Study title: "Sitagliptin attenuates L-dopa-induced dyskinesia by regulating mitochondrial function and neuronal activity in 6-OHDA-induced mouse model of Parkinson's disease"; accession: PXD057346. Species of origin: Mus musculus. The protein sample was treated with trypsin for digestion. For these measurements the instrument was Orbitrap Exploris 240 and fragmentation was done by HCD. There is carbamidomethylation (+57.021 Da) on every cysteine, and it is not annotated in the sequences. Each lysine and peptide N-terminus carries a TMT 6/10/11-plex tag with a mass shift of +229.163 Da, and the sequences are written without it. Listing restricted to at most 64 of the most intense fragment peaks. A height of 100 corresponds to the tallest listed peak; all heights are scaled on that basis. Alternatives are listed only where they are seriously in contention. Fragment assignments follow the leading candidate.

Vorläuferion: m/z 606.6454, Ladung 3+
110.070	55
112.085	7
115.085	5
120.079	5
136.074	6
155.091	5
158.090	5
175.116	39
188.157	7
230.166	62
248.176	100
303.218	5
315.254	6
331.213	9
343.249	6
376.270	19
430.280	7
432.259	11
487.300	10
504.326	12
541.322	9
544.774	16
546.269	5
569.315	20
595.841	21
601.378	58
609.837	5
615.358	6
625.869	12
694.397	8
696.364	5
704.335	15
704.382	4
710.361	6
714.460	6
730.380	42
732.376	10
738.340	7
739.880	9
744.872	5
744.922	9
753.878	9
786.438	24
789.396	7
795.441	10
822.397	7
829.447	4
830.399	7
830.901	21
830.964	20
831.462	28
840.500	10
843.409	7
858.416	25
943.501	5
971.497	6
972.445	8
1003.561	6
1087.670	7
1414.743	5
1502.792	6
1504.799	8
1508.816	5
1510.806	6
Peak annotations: 175.116 (y1 +R), 546.269 (y4 +FSH), 704.335 (y6 +GT), 544.774 (y9 2+ +VER), 738.340 (y13 2+), 343.249 (b1 +L), 430.280 (b2 +S), 487.300 (b3 +G), 615.358 (b4 +Q), 730.380 (b5 +D), 829.447 (b6 +V), 710.361 (b11 2+), 753.878 (b12 2+ +S), 158.090 (y1-NH3), 843.409 (y7-NH3), 972.445 (y8-NH3), 744.872 (b12-H2O 2+), 315.254 (a1), 110.070 (immonium H), 112.085 (immonium R-NH3), 120.079 (immonium F), 230.166 (tag ion)
Candidate: LSGQDVERGTFSHR [99%]
Mods: only the fixed ones
Molecular formula: C74[13C]4H125N24[15N]O25
Monoisotopic mass: 1816.9383 Da
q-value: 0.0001
Neutral mass: 1816.914 Da
Order not fixed by the main ion series: E7-R8, G9-T10